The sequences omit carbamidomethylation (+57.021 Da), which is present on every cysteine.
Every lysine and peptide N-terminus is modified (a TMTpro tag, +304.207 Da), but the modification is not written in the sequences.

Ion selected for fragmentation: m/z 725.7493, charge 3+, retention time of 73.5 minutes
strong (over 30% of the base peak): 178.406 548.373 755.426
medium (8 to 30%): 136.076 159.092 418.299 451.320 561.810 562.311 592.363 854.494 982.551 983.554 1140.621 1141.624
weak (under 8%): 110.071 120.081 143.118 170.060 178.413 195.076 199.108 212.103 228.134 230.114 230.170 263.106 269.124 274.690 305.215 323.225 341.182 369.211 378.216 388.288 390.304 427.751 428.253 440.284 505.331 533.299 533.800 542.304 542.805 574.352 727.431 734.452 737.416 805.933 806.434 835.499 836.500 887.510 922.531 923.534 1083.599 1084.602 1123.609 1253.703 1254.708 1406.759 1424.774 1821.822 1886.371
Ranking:
1. ISSYVQTGISTWPK (prob. 99%)
Modifications: only the fixed ones
Backbone bonds with an ion: 13 of 13
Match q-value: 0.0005
From protein: Tudor and KH domain-containing protein (TDRKH, Q9Y2W6)
Position in protein: 455-468
Taxon: Homo sapiens
Measured neutral mass: 2174.226 Da
Order not fixed by the main ion series: none
Ions assigned: 136.076 [Imm-Y], 159.092 [Imm-W], 212.103 [int(QT-H2O)], 228.134 [int(VQ)], 230.114 [int(QT)], 274.690 [y2^2+], 305.215 [cleaved tag], 390.304 [a1], 418.299 [b1], 451.320 [y1], 505.331 [b2], 548.373 [y2], 574.352 [b3-H2O], 592.363 [b3], 727.431 [a4], 734.452 [y3], 737.416 [b4-H2O], 755.426 [b4], 835.499 [y4], 836.500 [y4 13C], 854.494 [b5], 922.531 [y5], 923.534 [y5 13C], 982.551 [b6], 983.554 [b6 13C], 1083.599 [b7], 1084.602 [b7 13C], 1140.621 [b8], 1141.624 [b8 13C], 1253.703 [b9], 1254.708 [b9 13C]

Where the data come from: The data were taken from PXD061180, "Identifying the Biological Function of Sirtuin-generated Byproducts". The analysed material came from Homo sapiens. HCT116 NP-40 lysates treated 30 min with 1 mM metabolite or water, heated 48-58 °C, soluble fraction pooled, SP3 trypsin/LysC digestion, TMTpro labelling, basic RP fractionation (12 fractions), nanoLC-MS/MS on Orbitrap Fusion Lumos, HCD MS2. Sample conditions: strain: HCT116; material: cell lysate; extract: soluble fraction after 48-58 °C heat gradient; multiplexed treatments: water control, O-acetyl-ADP-ribose, ADP-ribose, nicotinamide, NAD, AMP (1 mM each). Digestion enzyme: trypsin. Spectra were acquired by HCD fragmentation; the instrument was Orbitrap Fusion Lumos.